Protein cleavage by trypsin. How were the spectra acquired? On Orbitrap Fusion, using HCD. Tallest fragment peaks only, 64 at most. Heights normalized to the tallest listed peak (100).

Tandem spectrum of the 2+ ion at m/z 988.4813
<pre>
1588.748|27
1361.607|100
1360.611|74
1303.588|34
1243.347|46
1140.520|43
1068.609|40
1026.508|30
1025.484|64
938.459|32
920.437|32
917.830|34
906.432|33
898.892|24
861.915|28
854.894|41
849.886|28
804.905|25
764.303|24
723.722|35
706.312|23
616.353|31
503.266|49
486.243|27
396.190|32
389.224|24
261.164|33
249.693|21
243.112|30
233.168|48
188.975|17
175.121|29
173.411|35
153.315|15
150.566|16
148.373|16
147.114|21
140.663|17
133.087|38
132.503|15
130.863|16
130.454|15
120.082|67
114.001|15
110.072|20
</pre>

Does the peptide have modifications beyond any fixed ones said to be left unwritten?
Nope.

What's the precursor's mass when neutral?
1974.948 Da, which is the difference m/z − 1.00728 multiplied by 2.

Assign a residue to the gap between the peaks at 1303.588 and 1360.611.
A gap of 57.023 fits glycine (G), residue mass 57.021.

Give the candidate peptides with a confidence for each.
1) FLQNLGYDSPFTSEETK - high

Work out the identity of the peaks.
{"y1": 147.11, "y8": 938.46, "y9": 1025.48, "y10": 1140.52, "y11": 1303.59, "y12": 1360.61, "b2": 261.16, "b3": 389.22, "b4": 503.27, "b5": 616.35, "y8-H2O": 920.44, "y15-NH3 2+": 849.89, "y16-NH3 2+": 906.43, "b4-NH3": 486.24, "a2": 233.17, "int(QN)": 243.11, "imm. F": 120.08, "y12 isotope": 1361.61}

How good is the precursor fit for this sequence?
The deviation from the calculated m/z of 988.4678 is +13.6 ppm.